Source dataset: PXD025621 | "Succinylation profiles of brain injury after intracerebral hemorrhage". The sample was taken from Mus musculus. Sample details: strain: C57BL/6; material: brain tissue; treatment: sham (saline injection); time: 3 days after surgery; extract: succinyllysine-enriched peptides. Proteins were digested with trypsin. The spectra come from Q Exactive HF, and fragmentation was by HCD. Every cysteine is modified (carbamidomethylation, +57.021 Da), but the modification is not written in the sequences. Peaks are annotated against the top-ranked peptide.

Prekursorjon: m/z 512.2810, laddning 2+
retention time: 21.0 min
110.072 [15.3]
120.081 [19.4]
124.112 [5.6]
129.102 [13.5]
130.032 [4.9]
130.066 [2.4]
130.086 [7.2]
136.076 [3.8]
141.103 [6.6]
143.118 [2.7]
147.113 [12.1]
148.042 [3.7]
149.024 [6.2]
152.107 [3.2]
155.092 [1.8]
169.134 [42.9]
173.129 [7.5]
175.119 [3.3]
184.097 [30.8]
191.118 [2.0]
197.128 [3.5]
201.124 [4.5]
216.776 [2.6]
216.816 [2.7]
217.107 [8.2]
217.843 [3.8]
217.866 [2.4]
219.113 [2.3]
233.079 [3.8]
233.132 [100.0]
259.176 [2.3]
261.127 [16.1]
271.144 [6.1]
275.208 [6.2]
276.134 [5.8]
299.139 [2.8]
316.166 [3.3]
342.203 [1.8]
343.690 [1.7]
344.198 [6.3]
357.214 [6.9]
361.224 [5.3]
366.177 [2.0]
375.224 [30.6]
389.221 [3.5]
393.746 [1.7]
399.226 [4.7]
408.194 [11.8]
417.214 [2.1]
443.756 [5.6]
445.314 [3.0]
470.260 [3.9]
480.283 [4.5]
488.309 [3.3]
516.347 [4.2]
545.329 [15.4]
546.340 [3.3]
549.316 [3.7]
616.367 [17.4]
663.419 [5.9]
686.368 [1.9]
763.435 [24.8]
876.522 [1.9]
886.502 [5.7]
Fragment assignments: 120.08 -> imm F, 129.10 -> y1-H2O, 130.09 -> y1-NH3, 147.11 -> y1, 191.12 -> internal FA-CO, 197.13 -> b2-CH4SO, 219.11 -> internal FA, 233.13 -> a2, 261.13 -> b2, 276.13 -> internal FAG, 342.20 -> internal IK(+100.02), 344.20 -> b3-CH4SO, 357.21 -> y2-H2O, 375.22 -> y2, 389.22 -> internal IFAG, 399.23 -> internal GIK(+100.02), 408.19 -> b3, 470.26 -> internal AGIK(+100.02), 480.28 -> p-CH4SO^2, 488.31 -> y3, 545.33 -> y4, 616.37 -> y5, 763.44 -> y6, 876.52 -> y7
Shortlist: {"M(+15.99)IFAGIK(+100.02)K": "99%"}
Mods: oxidation on M1 and succinylation on K7 | Elemental formula: C47H78N10O13S | Monoisotopic mass: 1022.5471 Da | Mass error: +0.4 ppm | Intensity explained: 58% | Bonds covered: 7 of 7 | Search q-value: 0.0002 | Measured neutral mass: 1022.547 Da | Order not fixed by the main ion series: none